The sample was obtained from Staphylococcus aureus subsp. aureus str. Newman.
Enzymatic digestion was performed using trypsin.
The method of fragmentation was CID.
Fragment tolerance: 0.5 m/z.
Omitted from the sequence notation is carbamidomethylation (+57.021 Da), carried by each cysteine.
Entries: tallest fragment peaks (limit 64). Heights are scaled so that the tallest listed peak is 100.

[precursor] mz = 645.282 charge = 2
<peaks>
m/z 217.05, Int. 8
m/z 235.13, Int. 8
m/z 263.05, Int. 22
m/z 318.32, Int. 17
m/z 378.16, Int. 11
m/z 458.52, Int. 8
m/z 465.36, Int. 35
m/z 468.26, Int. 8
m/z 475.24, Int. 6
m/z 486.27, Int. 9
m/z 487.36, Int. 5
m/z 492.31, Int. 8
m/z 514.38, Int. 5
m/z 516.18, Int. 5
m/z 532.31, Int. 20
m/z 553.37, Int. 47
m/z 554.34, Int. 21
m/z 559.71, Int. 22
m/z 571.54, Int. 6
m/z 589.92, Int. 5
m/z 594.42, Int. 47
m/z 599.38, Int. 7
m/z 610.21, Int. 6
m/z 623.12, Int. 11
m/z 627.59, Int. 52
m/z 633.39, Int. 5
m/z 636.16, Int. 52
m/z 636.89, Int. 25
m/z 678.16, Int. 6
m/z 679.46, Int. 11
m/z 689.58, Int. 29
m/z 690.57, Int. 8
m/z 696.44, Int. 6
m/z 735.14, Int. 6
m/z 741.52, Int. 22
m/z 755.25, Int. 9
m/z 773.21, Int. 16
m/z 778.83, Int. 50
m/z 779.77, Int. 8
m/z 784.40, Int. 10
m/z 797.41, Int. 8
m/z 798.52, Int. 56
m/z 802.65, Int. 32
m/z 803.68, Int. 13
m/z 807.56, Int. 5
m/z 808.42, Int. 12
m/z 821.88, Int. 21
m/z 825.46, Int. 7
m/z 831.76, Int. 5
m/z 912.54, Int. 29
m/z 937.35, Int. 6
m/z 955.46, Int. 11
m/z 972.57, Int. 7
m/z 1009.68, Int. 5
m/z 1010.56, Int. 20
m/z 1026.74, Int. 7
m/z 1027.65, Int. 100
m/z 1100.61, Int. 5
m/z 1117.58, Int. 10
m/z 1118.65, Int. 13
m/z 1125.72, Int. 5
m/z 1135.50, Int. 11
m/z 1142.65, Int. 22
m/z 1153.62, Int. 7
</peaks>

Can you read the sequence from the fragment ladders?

The neutral mass is 1288.549 Da for the 2+ precursor at m/z 645.282.

Reading from the C-terminal end, the y series starts at water plus a proton (19.018):
y2 318.32: +299.30 = a gap that may be L/I + W (this step gives no order)
y3 465.36: +147.04 = F
y4 594.42: +129.06 = E
y5 741.52: +147.10 = F
y6 798.52: +57.00 = G
y7 912.54: +114.02 = N
y8 1027.65: +115.11 = D
y9 1142.65: +115.00 = D
Mass difference, last y ion to MH+: 146.91 = F

b series (read from the N-terminus; start 1.007, a proton):
b(n) 378.16: +377.15 = residues left unassigned
b(n) 492.31: +114.15 = N
b(n) 696.44: +204.13 = a gap that may be F + G, or G + M(+15.99) (this step gives no order)
b(n) 825.46: +129.02 = E
b(n) 972.57: +147.11 = F
b(n) 1135.50: +162.93 = Y
Subtract the last b ion from the whole peptide (MH+, less water): 136.05 = residues left unassigned

Putting the steps together: FDDNGFEFY<gap 136.05>. This is not a full sequence.

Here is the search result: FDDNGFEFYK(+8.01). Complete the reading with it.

K(+8.01) accounts for the 136.05 gap (calc. 136.109).
Total: 1288.549 Da calculated, 1288.549 Da from the precursor.

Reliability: 0.99
Assignments:
235.13: a_2
318.32: y_2
378.16: b_3
465.36: y_3
475.24: b_4-NH3
492.31: b_4
514.38: y_8^2
532.31: b_5-NH3
594.42: y_4
636.16: precursor-H2O^2
696.44: b_6
741.52: y_5
797.41: a_7
798.52: y_6
807.56: b_7-H2O
808.42: b_7-NH3
825.46: b_7
912.54: y_7
955.46: b_8-NH3
972.57: b_8
1009.68: y_8-H2O
1010.56: y_8-NH3
1027.65: y_8
1117.58: b_9-H2O
1135.50: b_9
1142.65: y_9